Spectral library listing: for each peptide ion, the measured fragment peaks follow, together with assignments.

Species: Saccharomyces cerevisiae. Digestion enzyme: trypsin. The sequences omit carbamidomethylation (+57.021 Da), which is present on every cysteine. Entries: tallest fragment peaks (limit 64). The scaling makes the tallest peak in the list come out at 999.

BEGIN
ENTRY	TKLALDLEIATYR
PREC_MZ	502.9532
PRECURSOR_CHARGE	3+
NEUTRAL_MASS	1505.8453
m/z (Th),Rel. Int.,ion
212.124,57,
226.151,67,
263.171,67,
315.652,72,
333.677,67,
342.173,92,
342.181,67,
393.236,83,
416.283,72,
418.121,66,
422.199,61,y3-NH3+
436.017,61,
439.228,109,y3+
492.258,71,y4-H2O+
508.587,62,
510.266,999,y4+
519.248,100,
527.356,64,b5+
528.502,62,
529.305,73,
563.279,106,
569.315,60,
571.335,64,
572.340,67,
609.813,74,
614.386,74,a6+
615.294,94,
621.304,70,
623.346,601,y5+
627.994,73,
638.341,90,
639.328,92,
642.381,282,b6+
655.356,104,
656.363,143,
661.996,74,
665.275,85,
668.350,124,
672.386,143,
672.406,59,
697.384,94,
709.458,57,
730.346,72,
734.380,151,y6-H2O+
752.397,215,y6+
755.462,89,b7+
770.433,92,
794.855,57,
803.428,62,
817.433,72,
839.492,62,
865.471,84,y7+
866.505,68,b8-H2O+
884.500,129,b8+
892.350,70,
915.457,87,
931.518,99,
960.531,122,
996.578,64,
1004.427,134,
1306.727,168,
1394.754,159,
1398.717,119,
1403.665,92,
END
Estimated confidence: 0.99